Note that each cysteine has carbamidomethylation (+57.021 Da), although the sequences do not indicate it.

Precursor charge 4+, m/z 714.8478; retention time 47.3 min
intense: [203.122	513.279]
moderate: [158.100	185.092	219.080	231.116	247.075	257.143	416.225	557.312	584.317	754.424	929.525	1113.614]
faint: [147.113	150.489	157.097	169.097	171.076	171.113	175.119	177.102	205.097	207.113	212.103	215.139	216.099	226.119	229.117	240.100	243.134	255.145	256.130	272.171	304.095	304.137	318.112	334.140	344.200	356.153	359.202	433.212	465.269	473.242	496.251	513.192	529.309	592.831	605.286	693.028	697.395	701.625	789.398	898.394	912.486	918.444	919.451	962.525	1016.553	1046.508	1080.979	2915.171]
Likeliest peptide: MVLETFGGDGHARGDSVSQGTGLAPGSPR
Confidence: fairly high
Elemental formula: C119H190N38O42S
Calculated mass: 2855.3621 Da
Bonds covered: 12 of 28
Protein match: Fibrinogen alpha chain (FGA, P02672)
Protein's organism: Bos taurus
Precursor neutral mass: 2855.362 Da
Order taken from the database: M1-V2, T5-Q19, G20-T21
What each peak is: 157.097 -> int. SP-28 | 169.097 -> int. AP | 171.113 -> int. GL | 175.119 -> y(1) | 177.102 -> int. FG-28 | 185.092 -> int. SP | 203.122 -> a(2) | 205.097 -> int. FG | 215.139 -> int. LE-28 | 216.099 -> int. SQ | 226.119 -> int. APG | 231.116 -> b(2) | 243.134 -> int. LE | 255.145 -> y(2)-17 | 257.143 -> y(5)^2 | 272.171 -> y(2) | 344.200 -> b(3) | 359.202 -> y(3) | 416.225 -> y(4) | 473.242 -> b(4) | 496.251 -> y(5)-17 | 513.279 -> y(5) | 584.317 -> y(6) | 697.395 -> y(7) | 754.424 -> y(8) | 912.486 -> y(10)

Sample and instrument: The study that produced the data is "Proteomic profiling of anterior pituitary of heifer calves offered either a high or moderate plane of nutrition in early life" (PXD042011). Sample from Bos taurus. Sample details: material: anterior pituitary; time: 21 weeks of age. Enzyme used for proteolysis: trypsin. Spectra were acquired by HCD fragmentation; the instrument was Q Exactive HF.